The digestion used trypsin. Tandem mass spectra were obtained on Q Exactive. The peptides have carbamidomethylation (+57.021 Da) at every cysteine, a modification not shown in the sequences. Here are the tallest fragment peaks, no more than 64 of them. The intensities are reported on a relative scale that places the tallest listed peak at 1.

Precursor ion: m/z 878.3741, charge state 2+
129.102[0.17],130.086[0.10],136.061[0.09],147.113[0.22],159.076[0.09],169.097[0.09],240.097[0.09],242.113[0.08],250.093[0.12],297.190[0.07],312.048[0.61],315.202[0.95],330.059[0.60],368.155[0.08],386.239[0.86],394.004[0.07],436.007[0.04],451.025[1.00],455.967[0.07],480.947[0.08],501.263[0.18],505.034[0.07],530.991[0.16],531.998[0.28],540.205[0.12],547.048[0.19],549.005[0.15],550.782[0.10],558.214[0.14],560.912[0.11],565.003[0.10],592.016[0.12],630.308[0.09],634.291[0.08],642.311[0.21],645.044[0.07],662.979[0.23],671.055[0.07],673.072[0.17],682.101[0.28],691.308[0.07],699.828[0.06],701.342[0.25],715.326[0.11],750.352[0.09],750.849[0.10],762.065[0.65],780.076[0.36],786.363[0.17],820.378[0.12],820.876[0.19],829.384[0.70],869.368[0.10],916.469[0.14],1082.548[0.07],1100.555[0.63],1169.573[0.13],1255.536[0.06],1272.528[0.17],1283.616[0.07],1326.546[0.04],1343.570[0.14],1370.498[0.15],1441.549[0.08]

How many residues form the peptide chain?
A total of 17 residues.

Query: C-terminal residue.
Lysine, K.

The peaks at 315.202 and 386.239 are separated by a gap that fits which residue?
Observed difference: 71.037. Matching residue: alanine (A). Residue mass: 71.037.

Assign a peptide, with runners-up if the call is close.
ASTDNS(ph)PSSKAEDAPAK
Conf.: near certain

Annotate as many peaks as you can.
129.102: y1-H2O
130.086: y1-NH3
147.113: y1
159.076: b2
169.097: int AP
242.113: b3-H2O
297.190: y3-H2O
315.202: y3
386.239: y4
501.263: y5
550.782: y11^2
558.214: b6-H3PO4
630.308: y6
634.291: y12^2
642.311: y13-H3PO4^2
691.308: y13^2
699.828: y14-H3PO4^2
701.342: y7
750.352: y15-H3PO4^2
750.849: y15-H3PO4^2 isotope
829.384: precursor-H3PO4^2
869.368: precursor-H2O^2
916.469: y9
1082.548: y11-H2O
1100.555: y11
1169.573: y12-H3PO4
1272.528: b13-H3PO4
1283.616: y13-H3PO4
1343.570: b14-H3PO4
1370.498: b13
1441.549: b14

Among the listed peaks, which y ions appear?
y1, y3, y4, y5, y6, y7, y9, y11, y12 and y13.

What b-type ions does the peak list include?
b2, b13 and b14.

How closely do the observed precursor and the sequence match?
By calculation the m/z is 878.3753, which means an error of -1.3 ppm.